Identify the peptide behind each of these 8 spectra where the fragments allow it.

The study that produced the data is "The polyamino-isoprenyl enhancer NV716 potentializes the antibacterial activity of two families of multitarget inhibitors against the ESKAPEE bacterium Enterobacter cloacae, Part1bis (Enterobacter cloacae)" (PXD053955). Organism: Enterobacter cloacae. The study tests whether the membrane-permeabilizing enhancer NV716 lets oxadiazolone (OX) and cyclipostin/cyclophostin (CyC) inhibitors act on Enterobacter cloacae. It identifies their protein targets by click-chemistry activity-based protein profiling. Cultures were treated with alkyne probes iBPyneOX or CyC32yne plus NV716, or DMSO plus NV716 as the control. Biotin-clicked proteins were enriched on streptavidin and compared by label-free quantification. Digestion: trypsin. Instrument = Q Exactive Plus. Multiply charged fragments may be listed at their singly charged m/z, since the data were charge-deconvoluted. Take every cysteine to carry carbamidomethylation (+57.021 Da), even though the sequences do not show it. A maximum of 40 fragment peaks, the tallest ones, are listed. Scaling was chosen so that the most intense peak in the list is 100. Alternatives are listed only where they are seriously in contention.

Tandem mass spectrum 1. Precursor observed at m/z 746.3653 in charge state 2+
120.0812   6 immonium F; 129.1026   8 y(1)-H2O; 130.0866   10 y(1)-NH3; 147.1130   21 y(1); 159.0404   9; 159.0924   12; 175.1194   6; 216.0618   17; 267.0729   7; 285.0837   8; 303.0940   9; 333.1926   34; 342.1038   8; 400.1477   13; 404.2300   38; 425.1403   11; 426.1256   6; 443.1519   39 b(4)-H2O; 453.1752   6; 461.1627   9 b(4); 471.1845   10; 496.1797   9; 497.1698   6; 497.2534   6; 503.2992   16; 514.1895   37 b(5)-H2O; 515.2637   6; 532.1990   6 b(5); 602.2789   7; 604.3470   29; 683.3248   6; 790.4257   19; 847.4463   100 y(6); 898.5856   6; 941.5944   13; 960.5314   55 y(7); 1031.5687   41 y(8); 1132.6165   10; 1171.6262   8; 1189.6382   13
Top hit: (-17.03)-QGEYAIYFRAYK 50%

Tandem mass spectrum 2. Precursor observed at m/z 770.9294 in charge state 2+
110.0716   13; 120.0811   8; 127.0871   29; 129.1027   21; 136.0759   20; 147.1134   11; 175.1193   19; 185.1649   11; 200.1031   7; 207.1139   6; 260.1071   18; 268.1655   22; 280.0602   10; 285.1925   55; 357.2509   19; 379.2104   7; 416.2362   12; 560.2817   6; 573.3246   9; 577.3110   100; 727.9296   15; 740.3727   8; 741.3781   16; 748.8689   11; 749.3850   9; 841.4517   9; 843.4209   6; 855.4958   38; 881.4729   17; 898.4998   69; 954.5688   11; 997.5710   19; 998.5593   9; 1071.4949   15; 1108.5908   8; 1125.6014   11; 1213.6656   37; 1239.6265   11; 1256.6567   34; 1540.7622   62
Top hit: not identified

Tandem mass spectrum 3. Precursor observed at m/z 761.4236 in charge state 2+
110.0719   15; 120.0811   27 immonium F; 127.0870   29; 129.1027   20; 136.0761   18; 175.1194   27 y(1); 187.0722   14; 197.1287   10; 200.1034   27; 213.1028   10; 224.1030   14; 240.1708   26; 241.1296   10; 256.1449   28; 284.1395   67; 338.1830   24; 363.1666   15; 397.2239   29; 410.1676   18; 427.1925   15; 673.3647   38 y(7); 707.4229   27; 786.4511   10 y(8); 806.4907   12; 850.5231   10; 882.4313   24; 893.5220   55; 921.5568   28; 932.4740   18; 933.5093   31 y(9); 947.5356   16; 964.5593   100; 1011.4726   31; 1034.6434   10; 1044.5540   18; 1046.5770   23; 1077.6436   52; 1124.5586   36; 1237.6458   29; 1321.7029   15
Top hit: GAIFSLFIPATGTAR 70%

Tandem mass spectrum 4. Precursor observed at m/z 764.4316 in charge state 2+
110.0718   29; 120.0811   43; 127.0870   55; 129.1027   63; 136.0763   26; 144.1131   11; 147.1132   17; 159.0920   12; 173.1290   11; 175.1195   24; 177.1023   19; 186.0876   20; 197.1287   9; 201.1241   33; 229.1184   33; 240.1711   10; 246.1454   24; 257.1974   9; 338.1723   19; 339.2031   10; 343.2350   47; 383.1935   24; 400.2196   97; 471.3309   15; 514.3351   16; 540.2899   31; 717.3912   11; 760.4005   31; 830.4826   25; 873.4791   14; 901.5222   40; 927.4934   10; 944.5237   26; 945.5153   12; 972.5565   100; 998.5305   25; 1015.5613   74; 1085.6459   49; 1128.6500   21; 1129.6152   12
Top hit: unassigned

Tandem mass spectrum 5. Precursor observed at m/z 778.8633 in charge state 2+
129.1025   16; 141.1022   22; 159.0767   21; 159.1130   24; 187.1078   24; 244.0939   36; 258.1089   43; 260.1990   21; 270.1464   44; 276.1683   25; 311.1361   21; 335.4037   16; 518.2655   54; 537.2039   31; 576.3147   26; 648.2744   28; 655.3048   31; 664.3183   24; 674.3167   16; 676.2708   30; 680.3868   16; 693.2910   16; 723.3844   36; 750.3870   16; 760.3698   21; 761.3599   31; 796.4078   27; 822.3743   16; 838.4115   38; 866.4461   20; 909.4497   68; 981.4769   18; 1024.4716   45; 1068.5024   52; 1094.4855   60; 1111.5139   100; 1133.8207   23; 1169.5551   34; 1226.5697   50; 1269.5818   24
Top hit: unidentified

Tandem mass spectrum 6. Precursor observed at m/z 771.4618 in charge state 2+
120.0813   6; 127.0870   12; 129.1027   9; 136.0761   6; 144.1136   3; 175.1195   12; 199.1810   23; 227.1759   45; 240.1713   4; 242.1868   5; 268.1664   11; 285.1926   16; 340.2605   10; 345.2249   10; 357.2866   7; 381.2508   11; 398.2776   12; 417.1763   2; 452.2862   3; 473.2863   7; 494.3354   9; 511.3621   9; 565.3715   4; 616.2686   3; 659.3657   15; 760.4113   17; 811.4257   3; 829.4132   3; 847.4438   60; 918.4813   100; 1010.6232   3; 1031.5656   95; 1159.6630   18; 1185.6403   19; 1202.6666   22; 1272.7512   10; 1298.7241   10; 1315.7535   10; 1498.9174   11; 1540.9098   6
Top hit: unknown

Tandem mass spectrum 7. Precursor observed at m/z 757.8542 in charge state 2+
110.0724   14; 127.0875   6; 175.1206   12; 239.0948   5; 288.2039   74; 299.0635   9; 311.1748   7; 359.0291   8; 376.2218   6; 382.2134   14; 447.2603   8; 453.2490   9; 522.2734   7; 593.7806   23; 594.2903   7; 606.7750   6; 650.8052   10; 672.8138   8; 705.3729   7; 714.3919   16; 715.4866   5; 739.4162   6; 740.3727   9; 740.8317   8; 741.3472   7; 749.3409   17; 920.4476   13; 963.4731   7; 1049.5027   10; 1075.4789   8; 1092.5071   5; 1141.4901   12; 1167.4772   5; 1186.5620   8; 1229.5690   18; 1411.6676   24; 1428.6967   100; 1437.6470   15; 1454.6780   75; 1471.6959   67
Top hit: no reliable match

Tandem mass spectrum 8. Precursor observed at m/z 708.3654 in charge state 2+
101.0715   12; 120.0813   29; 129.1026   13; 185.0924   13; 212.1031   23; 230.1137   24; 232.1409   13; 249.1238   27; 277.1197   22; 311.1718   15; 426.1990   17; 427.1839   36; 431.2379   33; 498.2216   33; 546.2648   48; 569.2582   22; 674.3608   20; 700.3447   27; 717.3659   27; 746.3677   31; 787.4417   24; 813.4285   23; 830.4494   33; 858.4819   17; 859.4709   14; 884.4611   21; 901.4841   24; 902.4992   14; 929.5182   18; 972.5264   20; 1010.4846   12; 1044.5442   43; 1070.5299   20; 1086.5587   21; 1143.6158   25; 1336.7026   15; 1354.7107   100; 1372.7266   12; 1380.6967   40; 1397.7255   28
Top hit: no reliable match